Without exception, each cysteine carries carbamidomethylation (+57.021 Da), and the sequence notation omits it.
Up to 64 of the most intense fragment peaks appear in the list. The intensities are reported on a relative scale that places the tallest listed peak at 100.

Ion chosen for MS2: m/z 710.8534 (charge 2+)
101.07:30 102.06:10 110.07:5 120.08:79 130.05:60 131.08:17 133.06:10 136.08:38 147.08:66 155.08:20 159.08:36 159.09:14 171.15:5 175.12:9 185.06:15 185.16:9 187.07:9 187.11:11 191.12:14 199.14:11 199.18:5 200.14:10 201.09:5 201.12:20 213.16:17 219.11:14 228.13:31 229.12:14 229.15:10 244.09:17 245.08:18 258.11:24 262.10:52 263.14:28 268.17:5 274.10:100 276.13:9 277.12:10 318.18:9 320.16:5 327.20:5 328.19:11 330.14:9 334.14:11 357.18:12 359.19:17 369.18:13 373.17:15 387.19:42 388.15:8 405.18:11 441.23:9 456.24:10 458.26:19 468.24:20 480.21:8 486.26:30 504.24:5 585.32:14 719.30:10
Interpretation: SADLVVVQEFADQ, 99%
Modified residues: none; Precursor mass error: +2.9 ppm; From protein: Large ribosomal subunit protein uL4 (rplD, Q31L08); Protein positions: 118-130; Precursor neutral mass: 1419.692 Da; Cleavage: one end was not made by the enzyme
Ion assignments:
101.07,immonium Q
102.06,immonium E
120.08,immonium F
130.05,y1-NH3
131.08,a2
147.08,y1
159.08,b2
171.15,int VV-CO
185.16,int LV-CO
187.07,int AD
191.12,int FA-CO
199.14,int VV
200.14,int VQ-CO
201.12,int DL-CO
213.16,int LV
219.11,int FA
228.13,int VQ
229.12,int DL
244.09,y2-H2O
245.08,y2-NH3
258.11,int QE
262.10,y2
274.10,b3
277.12,int EF
327.20,int VVQ
328.19,int DLV
334.14,int FAD
357.18,int VQE
359.19,a4
369.18,b4-H2O
387.19,b4
405.18,int QEF
456.24,int VVQE
458.26,a5
468.24,b5-H2O
480.21,y4
486.26,b5
504.24,int VQEF
585.32,b6
719.30,y6-H2O

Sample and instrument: Sample species: Synechococcus elongatus PCC 7942 = FACHB-805. Sample details: strain: PCC 7942; material: isolated thylakoid membranes; genotype: wild type; medium: BG11; treatment: growth light (40 µmol photons m-2 s-1); time: 14 days. The peptides come from proteins digested with trypsin. Measurements were performed with Q Exactive as the instrument.